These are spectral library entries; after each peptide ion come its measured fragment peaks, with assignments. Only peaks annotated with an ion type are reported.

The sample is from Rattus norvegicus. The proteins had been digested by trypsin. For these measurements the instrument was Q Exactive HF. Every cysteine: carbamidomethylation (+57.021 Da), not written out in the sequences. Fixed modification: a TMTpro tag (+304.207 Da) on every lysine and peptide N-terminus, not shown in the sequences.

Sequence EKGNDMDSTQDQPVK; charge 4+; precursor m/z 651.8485
- 305.214 : 74 <whole tag>
- 433.782 : 10 <b(2)(2+)>
- 451.319 : 70 <y(1)>
- 550.388 : 29 <y(2)>
- 647.441 : 100 <y(3)>
- 758.473 : 11 <y(4)-NH3>
- 1037.620 : 15 <b(4)>
- 1152.650 : 97 <b(5)>
- 1283.691 : 27 <b(6)>
- 1398.716 : 91 <b(7)>
- 1467.738 : 27 <b(8)-H2O>
- 1485.749 : 35 <b(8)>
- 1568.785 : 24 <b(9)-H2O>
- 1586.795 : 12 <b(9)>
Est. probability: 99%

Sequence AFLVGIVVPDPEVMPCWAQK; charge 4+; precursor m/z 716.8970
- 120.081 : 14 <imm. F>
- 159.092 : 11 <imm. W>
- 199.108 : 2 <internal-PE-CO>
- 213.087 : 6 <internal-PD>
- 227.103 : 12 <internal-PE>
- 230.096 : 3 <internal-PC-CO>
- 258.091 : 8 <internal-PC>
- 305.214 : 4 <whole tag>
- 326.171 : 17 <internal-PEV>
- 342.130 : 2 <internal-DPE>
- 348.257 : 3 <a(1)>
- 376.252 : 4 <b(1)>
- 439.182 : 11 <internal-PDPE>
- 444.170 : 3 <internal-PCW>
- 451.320 : 24 <y(1)>
- 457.211 : 4 <internal-PEVM>
- 515.207 : 2 <internal-PCWA>
- 523.320 : 9 <b(2)>
- 538.251 : 13 <internal-PDPEV>
- 561.369 : 3 <y(2)-H2O>
- 562.352 : 7 <y(2)-NH3>
- 579.379 : 17 <y(2)>
- 636.404 : 26 <b(3)>
- 650.416 : 19 <y(3)>
- 669.292 : 10 <internal-PDPEVM>
- 735.473 : 21 <b(4)>
- 792.494 : 100 <b(5)>
- 836.495 : 11 <y(4)>
- 877.583 : 4 <a(6)>
- 905.578 : 36 <b(6)>
- 996.525 : 5 <y(5)>
- 1004.647 : 19 <b(7)>
- 1076.555 : 2 <y(6)-NH3>
- 1093.579 : 50 <y(6)>
- 1103.716 : 10 <b(8)>
- 1224.619 : 13 <y(7)>
- 1549.784 : 4 <y(10)>
Est. probability: 99%

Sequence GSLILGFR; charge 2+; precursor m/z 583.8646
- 120.081 : 11 <imm. F>
- 158.092 : 5 <y(1)-NH3>
- 175.119 : 16 <y(1)>
- 305.161 : 3 <y(2)-NH3>
- 362.182 : 6 <y(3)-NH3>
- 362.236 : 2 <b(1)>
- 379.209 : 3 <y(3)>
- 449.268 : 4 <b(2)>
- 475.266 : 4 <y(4)-NH3>
- 492.293 : 4 <y(4)>
- 534.357 : 3 <a(3)>
- 605.376 : 2 <y(5)>
- 647.441 : 3 <a(4)>
- 675.436 : 20 <b(4)>
- 718.461 : 2 <y(6)>
- 788.519 : 7 <b(5)>
- 805.492 : 2 <y(7)>
- 845.541 : 8 <b(6)>
- 1166.721 : 100 <precursor>
Est. probability: 99%